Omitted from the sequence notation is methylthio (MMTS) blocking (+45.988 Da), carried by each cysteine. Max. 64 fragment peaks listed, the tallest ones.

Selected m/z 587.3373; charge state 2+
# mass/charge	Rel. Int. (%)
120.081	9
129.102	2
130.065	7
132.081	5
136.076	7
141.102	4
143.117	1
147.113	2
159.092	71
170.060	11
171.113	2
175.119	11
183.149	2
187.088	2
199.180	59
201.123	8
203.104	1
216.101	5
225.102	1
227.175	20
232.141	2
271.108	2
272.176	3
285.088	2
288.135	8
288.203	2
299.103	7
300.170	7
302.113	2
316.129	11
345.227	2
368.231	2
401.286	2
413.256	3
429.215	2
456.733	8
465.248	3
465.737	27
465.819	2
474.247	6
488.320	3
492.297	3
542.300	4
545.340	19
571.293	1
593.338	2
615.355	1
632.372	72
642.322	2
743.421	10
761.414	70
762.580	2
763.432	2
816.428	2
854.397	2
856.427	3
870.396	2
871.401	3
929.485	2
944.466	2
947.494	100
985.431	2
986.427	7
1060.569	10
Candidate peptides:
* LLWESGSLLR (secure, 99%)
Mass error: +4.0 ppm
Intensity explained: 79%
Bonds covered: 9 of 9
Protein's organism: Rattus norvegicus
Neutral mass: 1172.660 Da
Order not fixed by the main ion series: none
Explained peaks:
  159.092 immonium W
  175.119 y1+
  199.180 a2+
  201.123 internal-SL
  227.175 b2+
  272.176 internal-LW-CO
  288.135 internal-WE-CO
  288.203 y2+
  300.170 internal-LW
  316.129 internal-WE
  401.286 y3+
  413.256 b3+
  429.215 internal-LWE
  465.248 y8-H2O++
  465.737 y8-NH3++
  474.247 y8++
  488.320 y4+
  542.300 b4+
  545.340 y5+
  632.372 y6+
  761.414 y7+
  929.485 y8-H2O+
  947.494 y8+
  1060.569 y9+

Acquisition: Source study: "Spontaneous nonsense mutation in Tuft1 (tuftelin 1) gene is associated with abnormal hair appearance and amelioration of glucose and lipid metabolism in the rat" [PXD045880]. This one is from Rattus norvegicus. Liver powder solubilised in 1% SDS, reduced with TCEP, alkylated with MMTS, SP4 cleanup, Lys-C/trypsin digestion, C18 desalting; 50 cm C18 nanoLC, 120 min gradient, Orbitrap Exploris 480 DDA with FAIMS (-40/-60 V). Sample conditions: strain: BXH6 recombinant inbred; material: liver; genotype: wild type. Protease: trypsin. Spectra were recorded on Orbitrap Exploris 480 using HCD fragmentation.